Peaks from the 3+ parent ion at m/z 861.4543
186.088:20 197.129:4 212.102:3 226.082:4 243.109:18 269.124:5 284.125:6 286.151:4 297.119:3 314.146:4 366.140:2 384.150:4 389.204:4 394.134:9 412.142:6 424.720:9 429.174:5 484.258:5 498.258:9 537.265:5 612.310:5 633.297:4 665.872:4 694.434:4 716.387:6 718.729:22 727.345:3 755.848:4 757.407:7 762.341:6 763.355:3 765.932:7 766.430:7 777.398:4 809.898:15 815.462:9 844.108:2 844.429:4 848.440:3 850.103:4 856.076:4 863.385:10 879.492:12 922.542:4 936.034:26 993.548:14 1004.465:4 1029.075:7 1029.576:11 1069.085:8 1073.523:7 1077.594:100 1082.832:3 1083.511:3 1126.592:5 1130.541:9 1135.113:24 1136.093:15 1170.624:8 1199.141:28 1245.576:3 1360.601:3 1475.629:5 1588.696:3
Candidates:
1. GQGADPADLQVVTHRDVEHVALVR | almost certain
PTMs: none
Calculated mass: 2581.3361 Da
Share of listed intensity explained: 61%
Bond coverage: 13 of 23
Protein: Multifunctional fusion protein (glyQS, Q0RP65)
Protein positions: 402-425
Taxon: Frankia alni
Measured neutral mass: 2581.341 Da
Annotation:
186.088 20 b2
197.129 4 ?
212.102 3 ?
226.082 4 b3-NH3
243.109 18 b3
269.124 5 ?
284.125 6 int. ADP
286.151 4 a4
297.119 3 b4-NH3
314.146 4 b4
366.140 2 ?
384.150 4 ?
389.204 4 ?
394.134 9 ?
412.142 6 b5-NH3
424.720 9 ?
429.174 5 b5
484.258 5 ?
498.258 9 ?
537.265 5 ?
612.310 5 ?
633.297 4 ?
665.872 4 y11++
694.434 4 y6
716.387 6 ?
718.729 22 ?
727.345 3 ?
755.848 4 ?
757.407 7 ?
762.341 6 ?
763.355 3 ?
765.932 7 y13++
766.430 7 y13++ isotope
777.398 4 ?
809.898 15 ?
815.462 9 y14++
844.108 2 ?
844.429 4 ?
848.440 3 ?
850.103 4 ?
856.076 4 ?
863.385 10 ?
879.492 12 y15++
922.542 4 y8
936.034 26 y16++
993.548 14 y17++
1004.465 4 ?
1029.075 7 y18++
1029.576 11 y18++ isotope
1069.085 8 y19-NH3++
1073.523 7 ?
1077.594 100 y19++
1082.832 3 ?
1083.511 3 ?
1126.592 5 y20-NH3++
1130.541 9 ?
1135.113 24 y20++
1136.093 15 ?
1170.624 8 y21++
1199.141 28 y22++
1245.576 3 ?
1360.601 3 ?
1475.629 5 ?
1588.696 3 ?

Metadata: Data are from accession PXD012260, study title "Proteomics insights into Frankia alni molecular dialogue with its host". Species: Frankia alni ACN14a. Sample details: strain: ACN14a. Enzyme used for proteolysis: trypsin. Acquisition was done on Q Exactive.